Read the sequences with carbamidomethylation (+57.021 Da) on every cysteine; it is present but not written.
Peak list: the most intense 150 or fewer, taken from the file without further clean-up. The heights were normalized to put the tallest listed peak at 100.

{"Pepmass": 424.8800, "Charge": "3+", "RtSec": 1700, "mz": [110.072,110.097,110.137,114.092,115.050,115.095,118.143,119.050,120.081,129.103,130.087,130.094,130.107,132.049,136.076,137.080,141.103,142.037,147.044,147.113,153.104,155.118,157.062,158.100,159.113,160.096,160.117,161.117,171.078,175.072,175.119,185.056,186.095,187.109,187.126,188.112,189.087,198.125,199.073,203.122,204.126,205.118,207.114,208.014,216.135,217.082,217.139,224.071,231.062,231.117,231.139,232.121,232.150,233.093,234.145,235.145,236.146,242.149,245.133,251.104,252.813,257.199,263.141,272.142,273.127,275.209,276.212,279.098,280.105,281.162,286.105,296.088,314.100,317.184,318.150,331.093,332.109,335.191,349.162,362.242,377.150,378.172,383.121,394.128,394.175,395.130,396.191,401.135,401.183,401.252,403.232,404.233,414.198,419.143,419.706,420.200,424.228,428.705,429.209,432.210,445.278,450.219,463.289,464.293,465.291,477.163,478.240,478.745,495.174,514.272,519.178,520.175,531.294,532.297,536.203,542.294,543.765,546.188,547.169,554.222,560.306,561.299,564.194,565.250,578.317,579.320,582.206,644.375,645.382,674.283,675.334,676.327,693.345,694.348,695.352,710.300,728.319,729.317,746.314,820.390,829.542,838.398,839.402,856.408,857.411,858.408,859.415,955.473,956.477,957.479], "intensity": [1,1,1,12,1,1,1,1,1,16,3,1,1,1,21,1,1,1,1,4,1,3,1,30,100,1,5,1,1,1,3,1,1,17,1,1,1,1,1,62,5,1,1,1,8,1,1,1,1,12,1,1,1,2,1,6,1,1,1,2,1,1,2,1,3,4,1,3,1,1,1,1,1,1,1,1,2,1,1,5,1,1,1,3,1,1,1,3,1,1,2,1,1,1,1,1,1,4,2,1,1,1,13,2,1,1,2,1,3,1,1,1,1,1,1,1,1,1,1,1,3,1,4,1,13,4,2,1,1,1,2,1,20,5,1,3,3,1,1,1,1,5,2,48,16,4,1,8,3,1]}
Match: SVMVYDDTSKK, good, 90%
Calculated monoisotopic mass: 1271.6068 Da; Error: +9.0 ppm; Bond coverage: 9 of 10; From protein: Ena/VASP-like protein (EVL, Q9UI08); Protein positions: 12-22; Observed mass: 1271.618 Da
Annotated peaks:
159.11 → a2
203.12 → int. VM-28
856.41 → y7
136.08 → immonium Y
693.35 → y6
187.11 → b2
129.10 → y1-18
857.41 → y7 isotope
578.32 → y5
463.29 → y4
231.12 → int. VM
955.47 → y8
216.14 → int. SK
235.15 → int. VY-28
160.12 → a2 isotope
838.40 → y7-18
362.24 → y3
694.35 → y6 isotope
204.13 → int. VM-28 isotope
275.21 → y2
428.71 → y7^2+
147.11 → y1
579.32 → y5 isotope
858.41 → y7 2nd isotope
394.13 → int. YDD
956.48 → y8 isotope
279.10 → int. YD
560.31 → y5-18
130.09 → y1-17
495.17 → int. YDDT
478.24 → y8^2+
251.10 → int. YD-28
464.29 → y4 isotope
675.33 → y6-18
839.40 → y7-18 isotope
332.11 → int. DDT
429.21 → y7^2+ isotope
263.14 → int. VY
314.10 → int. DDT-18
198.13 → int. SK-18
318.15 → b3
257.20 → y2-18
188.11 → b2 isotope
317.18 → int. TSK
445.28 → y4-18
171.08 → int. TS-18
419.14 → int. DDTS
130.11 → y1-18 isotope
232.12 → int. VM isotope
478.75 → y8^2+ isotope
695.35 → y6 2nd isotope
432.21 → int. DTSK
543.77 → y9^2+
199.07 → int. DT-18
217.08 → int. DT
231.06 → int. DD
137.08 → immonium Y isotope
395.13 → int. YDD isotope
859.42 → y7 3rd isotope
232.15 → y4^2+
957.48 → y8 2nd isotope
419.71 → y7-18^2+
217.14 → int. SK isotope
236.15 → int. VY-28 isotope
189.09 → int. TS
276.21 → y2 isotope

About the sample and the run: The sample is from Homo sapiens. MS/MS fragmentation: HCD.